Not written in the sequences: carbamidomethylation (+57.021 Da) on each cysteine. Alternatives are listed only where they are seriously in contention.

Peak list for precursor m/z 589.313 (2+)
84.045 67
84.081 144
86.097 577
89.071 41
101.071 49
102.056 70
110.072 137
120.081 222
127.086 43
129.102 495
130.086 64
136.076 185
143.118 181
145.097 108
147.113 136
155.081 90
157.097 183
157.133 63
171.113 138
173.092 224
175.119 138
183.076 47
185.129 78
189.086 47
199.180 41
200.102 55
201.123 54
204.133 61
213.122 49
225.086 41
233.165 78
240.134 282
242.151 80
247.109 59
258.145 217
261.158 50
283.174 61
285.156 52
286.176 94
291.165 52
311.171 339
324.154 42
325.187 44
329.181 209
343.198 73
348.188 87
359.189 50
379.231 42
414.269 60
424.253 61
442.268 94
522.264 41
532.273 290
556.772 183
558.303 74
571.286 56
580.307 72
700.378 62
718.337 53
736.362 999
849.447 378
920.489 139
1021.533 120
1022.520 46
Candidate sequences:
1) GVTALFGPSGSGK, 0.99
Modified residues: none | Elemental formula: C52H84N14O17 | Intensity explained: 73%
Explained peaks: y1 at 147.11, y2 at 204.13, y3 at 291.17, y4 at 348.19, y6 at 532.27, y8 at 736.36, y9 at 849.45, y10 at 920.49, y11 at 1021.53, b2 at 157.10, b3 at 258.15, b4 at 329.18, b5 at 442.27, y1-NH3 at 130.09, y7-H2O at 571.29, b3-H2O at 240.13, b4-H2O at 311.17, b5-H2O at 424.25, a2 at 129.10, a5 at 414.27, precursor-H2O 2+ at 580.31, int GP-CO at 127.09, int TA-CO at 145.10, int GP at 155.08, int AL-CO at 157.13, int TA at 173.09, int AL at 185.13, int VT at 201.12, int LF-CO at 233.17, int LF at 261.16, int TAL at 286.18, imm. K-NH3 at 84.08, imm. L/I at 86.10, imm. F at 120.08

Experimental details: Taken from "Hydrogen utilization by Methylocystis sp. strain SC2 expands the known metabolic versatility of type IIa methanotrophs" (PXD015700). In terms of species, the sample is from Methylocystis hydrogenophila. Conditions of this sample: strain: SC2; material: cells. Peptides were generated by digestion with trypsin. The mass spectrometer used for acquisition was Q Exactive.